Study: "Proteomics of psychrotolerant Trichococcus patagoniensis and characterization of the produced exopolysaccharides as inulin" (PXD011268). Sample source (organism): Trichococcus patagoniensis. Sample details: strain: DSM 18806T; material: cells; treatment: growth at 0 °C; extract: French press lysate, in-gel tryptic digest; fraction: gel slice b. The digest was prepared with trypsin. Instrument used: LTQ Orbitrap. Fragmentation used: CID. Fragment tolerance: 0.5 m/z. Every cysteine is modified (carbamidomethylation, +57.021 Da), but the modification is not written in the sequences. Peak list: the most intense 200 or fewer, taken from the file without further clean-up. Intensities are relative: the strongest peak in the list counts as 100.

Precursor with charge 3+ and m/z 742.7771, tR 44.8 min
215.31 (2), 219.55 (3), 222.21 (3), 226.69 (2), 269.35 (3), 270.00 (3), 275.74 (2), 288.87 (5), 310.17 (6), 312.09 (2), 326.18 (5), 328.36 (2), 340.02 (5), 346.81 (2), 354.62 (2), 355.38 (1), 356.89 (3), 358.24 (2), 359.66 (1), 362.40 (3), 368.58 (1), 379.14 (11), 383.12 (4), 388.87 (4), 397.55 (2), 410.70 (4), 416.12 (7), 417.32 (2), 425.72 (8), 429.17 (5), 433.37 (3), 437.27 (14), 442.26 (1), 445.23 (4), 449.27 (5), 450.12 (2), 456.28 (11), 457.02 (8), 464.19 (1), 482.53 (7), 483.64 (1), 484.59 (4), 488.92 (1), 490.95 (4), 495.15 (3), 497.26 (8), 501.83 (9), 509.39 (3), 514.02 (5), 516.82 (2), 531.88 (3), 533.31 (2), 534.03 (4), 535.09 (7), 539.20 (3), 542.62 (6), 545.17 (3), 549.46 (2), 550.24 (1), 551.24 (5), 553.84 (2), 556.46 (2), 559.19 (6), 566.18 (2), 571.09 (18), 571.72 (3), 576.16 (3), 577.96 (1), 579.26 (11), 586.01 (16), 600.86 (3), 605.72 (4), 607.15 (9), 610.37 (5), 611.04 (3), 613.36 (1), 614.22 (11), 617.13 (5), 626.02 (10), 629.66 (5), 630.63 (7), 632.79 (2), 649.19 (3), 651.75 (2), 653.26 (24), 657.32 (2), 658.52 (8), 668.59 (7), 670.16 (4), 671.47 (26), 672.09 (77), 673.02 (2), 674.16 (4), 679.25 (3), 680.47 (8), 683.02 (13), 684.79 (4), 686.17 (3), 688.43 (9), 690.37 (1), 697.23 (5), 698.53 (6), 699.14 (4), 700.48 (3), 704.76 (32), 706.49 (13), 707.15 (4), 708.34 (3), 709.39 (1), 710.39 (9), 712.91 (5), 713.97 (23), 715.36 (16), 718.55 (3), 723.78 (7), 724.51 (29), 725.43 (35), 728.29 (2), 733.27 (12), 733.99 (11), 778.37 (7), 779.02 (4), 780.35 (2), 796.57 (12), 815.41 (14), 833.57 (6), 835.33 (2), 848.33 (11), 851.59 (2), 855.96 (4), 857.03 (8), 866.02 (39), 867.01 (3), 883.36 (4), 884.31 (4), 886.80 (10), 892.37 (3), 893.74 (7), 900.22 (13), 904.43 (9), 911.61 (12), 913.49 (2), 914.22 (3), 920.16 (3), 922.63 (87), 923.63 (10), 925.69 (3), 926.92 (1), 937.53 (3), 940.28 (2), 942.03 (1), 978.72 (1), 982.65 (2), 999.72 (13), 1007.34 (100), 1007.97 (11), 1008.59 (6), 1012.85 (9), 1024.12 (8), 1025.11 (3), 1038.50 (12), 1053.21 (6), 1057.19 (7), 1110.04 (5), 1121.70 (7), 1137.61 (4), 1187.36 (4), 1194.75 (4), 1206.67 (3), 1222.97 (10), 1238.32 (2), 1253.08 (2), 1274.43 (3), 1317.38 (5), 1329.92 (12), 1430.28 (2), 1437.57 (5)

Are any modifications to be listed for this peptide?
No, none to report.

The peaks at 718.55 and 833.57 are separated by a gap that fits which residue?
gap=115.02; residue=aspartate (D); residue mass=115.03

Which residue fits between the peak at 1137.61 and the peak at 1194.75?
Subtraction gives 57.14, which matches the residue mass of glycine (G) (57.02).

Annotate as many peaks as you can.
383.12 (b4) | 456.28 (b9²⁺) | 579.26 (b6-H2O) | 658.52 (y12²⁺) | 672.09 (y19³⁺) | 688.43 (b14-H2O²⁺) | 718.55 (y6) | 796.57 (b8) | 815.41 (y15²⁺ or y7-H2O) | 833.57 (y7) | 857.03 (y16-H2O²⁺) | 866.02 (y16²⁺) | 904.43 (y8) | 911.61 (b9) | 922.63 (y17²⁺) | 1007.34 (y19²⁺) | 1137.61 (b11) | 1194.75 (b12)

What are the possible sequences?
LVGIITAKDILGKADTLSLER
Confidence: high, 99%

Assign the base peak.
At m/z 1007.34: y19²⁺, corresponding to the last 19 residues (GIITAKDILGKADTLSLER), charge 2+.

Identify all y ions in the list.
y6, y7, y8, y12, y16, y17 and y19.

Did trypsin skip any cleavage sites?
2 altogether: after K8 and K13.